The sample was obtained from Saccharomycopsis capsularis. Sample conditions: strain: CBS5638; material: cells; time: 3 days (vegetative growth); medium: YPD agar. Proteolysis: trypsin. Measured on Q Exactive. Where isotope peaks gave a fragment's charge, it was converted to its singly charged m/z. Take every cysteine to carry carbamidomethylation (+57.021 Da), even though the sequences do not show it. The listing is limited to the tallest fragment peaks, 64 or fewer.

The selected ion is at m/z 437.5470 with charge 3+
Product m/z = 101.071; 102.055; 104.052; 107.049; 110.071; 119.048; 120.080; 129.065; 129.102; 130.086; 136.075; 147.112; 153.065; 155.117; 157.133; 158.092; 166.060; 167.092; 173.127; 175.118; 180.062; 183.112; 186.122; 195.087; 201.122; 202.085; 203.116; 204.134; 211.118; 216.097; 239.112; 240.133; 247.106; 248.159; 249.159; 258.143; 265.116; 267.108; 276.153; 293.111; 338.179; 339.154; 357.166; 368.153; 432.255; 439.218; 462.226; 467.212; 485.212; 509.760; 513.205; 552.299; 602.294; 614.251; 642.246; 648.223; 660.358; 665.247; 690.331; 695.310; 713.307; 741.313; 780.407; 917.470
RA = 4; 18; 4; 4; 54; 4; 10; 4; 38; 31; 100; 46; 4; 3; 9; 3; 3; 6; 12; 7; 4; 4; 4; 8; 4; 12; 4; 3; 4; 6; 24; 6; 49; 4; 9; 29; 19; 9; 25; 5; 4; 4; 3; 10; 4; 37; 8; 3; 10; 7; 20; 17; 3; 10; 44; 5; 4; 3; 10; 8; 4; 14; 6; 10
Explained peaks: 147.11 y1 +K, 276.15 y2 +E, 439.22 y3 +Y, 552.30 y4 +L, 780.41 y6 +EV, 917.47 y7 +H, 509.76 y8^2 +T, 293.11 b2 +EY, 129.10 y1-18, 130.09 y1-17, 258.14 y2-18, 513.21 b4-18, 642.25 b5-18, 741.31 b6-18, 102.06 a1, 265.12 a2, 211.12 internal TH-28, 239.11 internal TH, 267.11 internal HE, 368.15 internal THE, 110.07 immonium H, 136.08 immonium Y
Proposed peptide: EYTHEVLYEK (high)
PTMs: none | Formula: C60H87N13O20 | Theoretical neutral mass: 1309.6190 Da | Error: +0.1 ppm | Source protein: Septin (DASC09_021700, A0AAV5QK21) | Measured neutral mass: 1309.619 Da